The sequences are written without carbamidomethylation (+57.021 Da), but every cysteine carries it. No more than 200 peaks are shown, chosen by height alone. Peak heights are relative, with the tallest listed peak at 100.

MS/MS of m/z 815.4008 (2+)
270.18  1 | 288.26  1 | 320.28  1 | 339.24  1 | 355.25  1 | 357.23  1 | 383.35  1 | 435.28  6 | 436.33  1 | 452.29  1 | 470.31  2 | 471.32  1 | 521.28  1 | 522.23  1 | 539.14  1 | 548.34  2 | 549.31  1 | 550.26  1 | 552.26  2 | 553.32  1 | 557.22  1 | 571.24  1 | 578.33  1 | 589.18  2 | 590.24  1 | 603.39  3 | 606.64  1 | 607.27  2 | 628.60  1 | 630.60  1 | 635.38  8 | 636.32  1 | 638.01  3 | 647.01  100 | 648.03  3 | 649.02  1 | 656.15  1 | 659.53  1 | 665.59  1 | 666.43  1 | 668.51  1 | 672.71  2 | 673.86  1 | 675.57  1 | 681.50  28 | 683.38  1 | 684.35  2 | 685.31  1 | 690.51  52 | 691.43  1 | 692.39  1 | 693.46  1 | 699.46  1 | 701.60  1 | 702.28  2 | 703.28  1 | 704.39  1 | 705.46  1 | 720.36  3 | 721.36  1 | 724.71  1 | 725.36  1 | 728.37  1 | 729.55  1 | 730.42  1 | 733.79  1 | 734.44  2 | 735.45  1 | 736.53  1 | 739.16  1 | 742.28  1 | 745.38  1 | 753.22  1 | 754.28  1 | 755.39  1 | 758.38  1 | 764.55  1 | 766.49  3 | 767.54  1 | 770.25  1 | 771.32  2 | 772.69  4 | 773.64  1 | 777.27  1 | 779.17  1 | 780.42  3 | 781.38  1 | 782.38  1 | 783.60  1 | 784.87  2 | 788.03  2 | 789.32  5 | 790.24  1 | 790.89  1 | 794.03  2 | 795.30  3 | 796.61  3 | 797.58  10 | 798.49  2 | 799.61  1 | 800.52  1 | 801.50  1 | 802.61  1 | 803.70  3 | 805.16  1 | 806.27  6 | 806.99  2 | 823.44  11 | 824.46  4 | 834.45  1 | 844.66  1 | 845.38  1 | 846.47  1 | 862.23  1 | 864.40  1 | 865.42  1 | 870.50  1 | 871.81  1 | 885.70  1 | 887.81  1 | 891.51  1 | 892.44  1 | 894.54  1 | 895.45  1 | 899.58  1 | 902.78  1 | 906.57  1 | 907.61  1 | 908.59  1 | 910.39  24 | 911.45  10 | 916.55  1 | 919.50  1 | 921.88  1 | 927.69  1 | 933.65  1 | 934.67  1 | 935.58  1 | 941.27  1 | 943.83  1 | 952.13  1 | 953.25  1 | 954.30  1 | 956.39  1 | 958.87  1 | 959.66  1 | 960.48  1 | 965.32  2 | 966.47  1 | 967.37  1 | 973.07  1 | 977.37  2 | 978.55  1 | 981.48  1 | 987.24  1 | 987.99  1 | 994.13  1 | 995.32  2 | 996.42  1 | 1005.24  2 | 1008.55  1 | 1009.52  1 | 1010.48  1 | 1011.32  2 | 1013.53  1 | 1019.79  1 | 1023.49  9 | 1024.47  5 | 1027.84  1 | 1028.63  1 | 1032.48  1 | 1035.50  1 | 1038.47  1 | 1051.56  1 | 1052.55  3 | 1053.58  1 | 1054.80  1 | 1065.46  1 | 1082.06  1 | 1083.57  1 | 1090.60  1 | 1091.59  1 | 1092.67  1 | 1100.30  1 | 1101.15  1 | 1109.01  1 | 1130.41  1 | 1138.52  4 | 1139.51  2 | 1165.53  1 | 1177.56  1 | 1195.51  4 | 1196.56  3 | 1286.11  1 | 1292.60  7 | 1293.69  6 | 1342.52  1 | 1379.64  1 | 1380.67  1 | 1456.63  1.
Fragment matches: 548.34 = y4, 549.31 = y4 13C, 635.38 = y5, 636.32 = y5 13C, 647.01 = y12++, 681.50 = y13-H2O++, 690.51 = y13++, 720.36 = b7, 721.36 = b7 13C, 766.49 = y6, 767.54 = y6 13C, 789.32 = b8-H2O, 790.24 = b8-H2O 13C, 823.44 = y7, 824.46 = y7 13C, 910.39 = y8, 911.45 = y8 13C, 995.32 = b10, 996.42 = b10 13C, 1023.49 = y9, 1024.47 = y9 13C, 1138.52 = y10, 1139.51 = y10 13C, 1292.60 = y12, 1293.69 = y12 13C
Proposed sequence: YSSPGDLSGMSIFLR
Conf.: 99%
Close rivals: nothing close
Mods: none
Monoisotopic mass: 1628.7868 Da
Share of listed intensity explained: 57%
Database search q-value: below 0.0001
Order not shown by the fragments: Y1-S2, P4-G5, I12-R15

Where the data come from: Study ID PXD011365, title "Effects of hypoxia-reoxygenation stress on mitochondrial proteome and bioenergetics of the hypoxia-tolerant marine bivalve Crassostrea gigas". The sample was obtained from Magallana gigas. The sample: material: gill mitochondria; extract: phosphoprotein-enriched mitochondrial proteins. The enzyme used for digestion was trypsin. Low-resolution MS/MS; allow 0.5 m/z on fragment masses.